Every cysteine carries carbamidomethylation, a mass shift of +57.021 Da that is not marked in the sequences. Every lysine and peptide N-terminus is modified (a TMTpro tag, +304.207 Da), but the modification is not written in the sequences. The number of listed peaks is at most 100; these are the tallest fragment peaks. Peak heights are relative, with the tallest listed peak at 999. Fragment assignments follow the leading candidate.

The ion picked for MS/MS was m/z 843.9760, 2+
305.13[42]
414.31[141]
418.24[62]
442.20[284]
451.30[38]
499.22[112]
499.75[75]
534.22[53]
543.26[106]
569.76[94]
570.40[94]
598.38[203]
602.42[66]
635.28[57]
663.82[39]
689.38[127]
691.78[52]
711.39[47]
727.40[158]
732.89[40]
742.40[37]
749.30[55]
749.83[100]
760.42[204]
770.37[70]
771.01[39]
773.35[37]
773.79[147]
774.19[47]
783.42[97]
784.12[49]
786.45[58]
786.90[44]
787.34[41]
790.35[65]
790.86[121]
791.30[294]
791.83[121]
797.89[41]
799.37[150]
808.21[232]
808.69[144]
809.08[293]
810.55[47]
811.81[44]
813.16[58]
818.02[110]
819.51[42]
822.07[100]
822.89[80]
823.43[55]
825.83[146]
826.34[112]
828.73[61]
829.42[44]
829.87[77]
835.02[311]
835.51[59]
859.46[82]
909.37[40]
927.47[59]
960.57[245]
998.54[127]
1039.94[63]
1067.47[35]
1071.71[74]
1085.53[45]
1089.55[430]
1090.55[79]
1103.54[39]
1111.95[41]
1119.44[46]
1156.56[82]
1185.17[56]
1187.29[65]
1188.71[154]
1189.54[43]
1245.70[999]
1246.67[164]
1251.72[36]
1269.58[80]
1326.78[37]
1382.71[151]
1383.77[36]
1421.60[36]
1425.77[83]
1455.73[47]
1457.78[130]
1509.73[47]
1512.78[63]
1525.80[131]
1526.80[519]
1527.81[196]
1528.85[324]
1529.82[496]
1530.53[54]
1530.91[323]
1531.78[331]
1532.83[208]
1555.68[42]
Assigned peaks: y4 = 418.24; y6 = 602.42; y7 = 689.38; y8 = 760.42; y9 = 859.46; y10 = 960.57; y11 = 1089.55; y12 = 1188.71; y13 = 1245.70; b1 = 442.20; b2 = 499.22; b3 = 598.38; b4 = 727.40; b6 = 927.47; b7 = 998.54; b8 = 1085.53; b8^2 = 543.26; b9 = 1156.56; b10 = 1269.58; b11 = 1326.78; b12 = 1425.77; b13 = 1512.78; y8-18 = 742.40; b5-18 = 810.55; b10-18 = 1251.72; a1 = 414.31; a3 = 570.40; parent-18^2 = 835.02; y11 iso1 = 1090.55; y12 iso1 = 1189.54; y13 iso1 = 1246.67
Hits:
#1 HGVETVASALGVSR (firm, 99%)
Formula: C66[13C]7H124N20[15N]2O23 | Backbone bonds with an ion: 13 of 13 | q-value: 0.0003 | Neutral mass: 1685.937 Da

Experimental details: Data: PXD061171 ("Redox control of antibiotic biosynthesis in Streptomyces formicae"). The sample comes from Streptomyces formicae. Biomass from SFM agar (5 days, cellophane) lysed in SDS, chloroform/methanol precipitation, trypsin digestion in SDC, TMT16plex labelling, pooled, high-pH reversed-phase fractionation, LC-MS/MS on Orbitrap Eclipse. Experimental condition: material: whole-cell biomass; medium: SFM agar; time: 5 days growth. The digest was prepared with trypsin. Instrument and fragmentation method: Orbitrap Eclipse, CID. Fragment tolerance: 0.5 m/z.